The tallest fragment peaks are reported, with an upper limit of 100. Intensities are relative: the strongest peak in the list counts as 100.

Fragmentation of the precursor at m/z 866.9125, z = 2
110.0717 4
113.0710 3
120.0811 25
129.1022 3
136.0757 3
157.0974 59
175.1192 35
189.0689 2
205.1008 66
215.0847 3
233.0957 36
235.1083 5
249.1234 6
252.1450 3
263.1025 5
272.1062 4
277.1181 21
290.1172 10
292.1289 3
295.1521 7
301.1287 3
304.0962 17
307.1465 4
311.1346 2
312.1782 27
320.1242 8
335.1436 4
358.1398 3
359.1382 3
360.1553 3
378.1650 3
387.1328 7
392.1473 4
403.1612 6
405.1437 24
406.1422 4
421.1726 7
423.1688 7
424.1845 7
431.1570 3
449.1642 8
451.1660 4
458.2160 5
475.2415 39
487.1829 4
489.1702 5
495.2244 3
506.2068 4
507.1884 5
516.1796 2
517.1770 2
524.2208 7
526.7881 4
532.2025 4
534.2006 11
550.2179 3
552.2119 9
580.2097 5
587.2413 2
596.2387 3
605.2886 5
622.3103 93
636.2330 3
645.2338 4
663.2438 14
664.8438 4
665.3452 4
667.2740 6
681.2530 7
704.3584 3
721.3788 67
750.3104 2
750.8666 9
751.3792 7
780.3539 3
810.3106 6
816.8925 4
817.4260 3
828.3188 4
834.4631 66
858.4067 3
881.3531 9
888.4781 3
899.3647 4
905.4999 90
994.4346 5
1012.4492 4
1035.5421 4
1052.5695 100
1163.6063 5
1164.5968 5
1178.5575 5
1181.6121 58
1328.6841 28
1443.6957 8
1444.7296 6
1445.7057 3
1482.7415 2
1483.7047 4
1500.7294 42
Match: TMGDFEFALVFYHR
Posterior probability: 0.99
Not ruled out: none in contention
Modified residues: none | Molecular formula: C82H113N19O21S | Monoisotopic mass: 1731.8079 Da | Intensity explained: 83% | Bond coverage: 12 of 13 | Protein match: Outer dynein arm-docking complex subunit 4 (ODAD4, Q96NG3) | Residues the ladder does not order: T1-M2
Annotation: 175.1192 [y(1)], 312.1782 [y(2)], 475.2415 [y(3)], 622.3103 [y(4)], 721.3788 [y(5)], 834.4631 [y(6)], 905.4999 [y(7)], 1052.5695 [y(8)], 526.7881 [y(8)^2+], 1181.6121 [y(9)], 1328.6841 [y(10)], 664.8438 [y(10)^2+], 1443.6957 [y(11)], 1500.7294 [y(12)], 750.8666 [y(12)^2+], 233.0957 [b(2)], 290.1172 [b(3)], 405.1437 [b(4)], 552.2119 [b(5)], 681.2530 [b(6)], 828.3188 [b(7)], 899.3647 [b(8)], 1012.4492 [b(9)], 295.1521 [y(2)-17], 458.2160 [y(3)-17], 605.2886 [y(4)-17], 704.3584 [y(5)-17], 888.4781 [y(7)-17], 1035.5421 [y(8)-17], 1163.6063 [y(9)-18], 1483.7047 [y(12)-17], 215.0847 [b(2)-18], 272.1062 [b(3)-18], 387.1328 [b(4)-18], 534.2006 [b(5)-18], 663.2438 [b(6)-18], 810.3106 [b(7)-18], 881.3531 [b(8)-18], 994.4346 [b(9)-18], 205.1008 [a(2)], 524.2208 [a(5)], 858.4067 [precursor-17^2+], 189.0689 [internal-MG], 235.1083 [internal-DF-28], 249.1234 [internal-FE-28], 263.1025 [internal-DF], 277.1181 [internal-FE], 301.1287 [internal-YH], 304.0962 [internal-MGD], 320.1242 [internal-GDF], 392.1473 [internal-DFE], 424.1845 [internal-FEF], 449.1642 [internal-GDFE], 451.1660 [internal-MGDF], 495.2244 [internal-FEFA], 110.0717 [H immonium], 120.0811 [F immonium], 136.0757 [Y immonium], 665.3452 [y(10)^2+ iso1]

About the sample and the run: Sample from Homo sapiens. Note that fragmentation was by HCD.